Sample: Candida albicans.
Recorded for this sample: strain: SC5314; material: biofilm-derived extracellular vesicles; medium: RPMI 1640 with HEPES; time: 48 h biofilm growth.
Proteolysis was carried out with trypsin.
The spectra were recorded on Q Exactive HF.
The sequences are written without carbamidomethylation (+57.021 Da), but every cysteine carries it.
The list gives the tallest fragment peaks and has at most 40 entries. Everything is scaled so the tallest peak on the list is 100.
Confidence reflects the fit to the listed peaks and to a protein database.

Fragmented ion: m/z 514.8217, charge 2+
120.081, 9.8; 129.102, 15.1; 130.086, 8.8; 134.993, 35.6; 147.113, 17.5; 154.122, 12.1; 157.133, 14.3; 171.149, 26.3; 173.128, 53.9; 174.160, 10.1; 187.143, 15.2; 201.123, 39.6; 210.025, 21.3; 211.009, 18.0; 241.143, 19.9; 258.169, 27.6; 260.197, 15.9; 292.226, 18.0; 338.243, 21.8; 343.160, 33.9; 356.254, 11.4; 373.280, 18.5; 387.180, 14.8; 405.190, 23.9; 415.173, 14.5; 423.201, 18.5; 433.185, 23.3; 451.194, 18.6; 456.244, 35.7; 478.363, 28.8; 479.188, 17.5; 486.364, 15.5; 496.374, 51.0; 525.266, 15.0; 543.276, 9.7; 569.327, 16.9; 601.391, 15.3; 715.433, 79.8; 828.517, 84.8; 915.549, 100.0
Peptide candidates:
1. LSINDLLIK | 99%
Theoretical neutral mass: 1027.6277 Da
Precursor error: +1.1 ppm
Cleavages seen: 8 of 8
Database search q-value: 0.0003
Protein's organism: Candida albicans
Observed mass: 1027.629 Da
Peak annotations:
120.081, 9.8 <unassigned>; 129.102, 15.1 <y1-H2O>; 130.086, 8.8 <y1-NH3>; 134.993, 35.6 <unassigned>; 147.113, 17.5 <y1>; 154.122, 12.1 <unassigned>; 157.133, 14.3 <unassigned>; 171.149, 26.3 <unassigned>; 173.128, 53.9 <a2>; 174.160, 10.1 <unassigned>; 187.143, 15.2 <unassigned>; 201.123, 39.6 <b2>; 210.025, 21.3 <unassigned>; 211.009, 18.0 <unassigned>; 241.143, 19.9 <unassigned>; 258.169, 27.6 <unassigned>; 260.197, 15.9 <y2>; 292.226, 18.0 <unassigned>; 338.243, 21.8 <unassigned>; 343.160, 33.9 <internal IND>; 356.254, 11.4 <y3-NH3>; 373.280, 18.5 <y3>; 387.180, 14.8 <unassigned>; 405.190, 23.9 <unassigned>; 415.173, 14.5 <unassigned>; 423.201, 18.5 <unassigned>; 433.185, 23.3 <unassigned>; 451.194, 18.6 <unassigned>; 456.244, 35.7 <internal INDL>; 478.363, 28.8 <unassigned>; 479.188, 17.5 <unassigned>; 486.364, 15.5 <y4>; 496.374, 51.0 <unassigned>; 525.266, 15.0 <b5-H2O>; 543.276, 9.7 <b5>; 569.327, 16.9 <unassigned>; 601.391, 15.3 <y5>; 715.433, 79.8 <y6>; 828.517, 84.8 <y7>; 915.549, 100.0 <y8>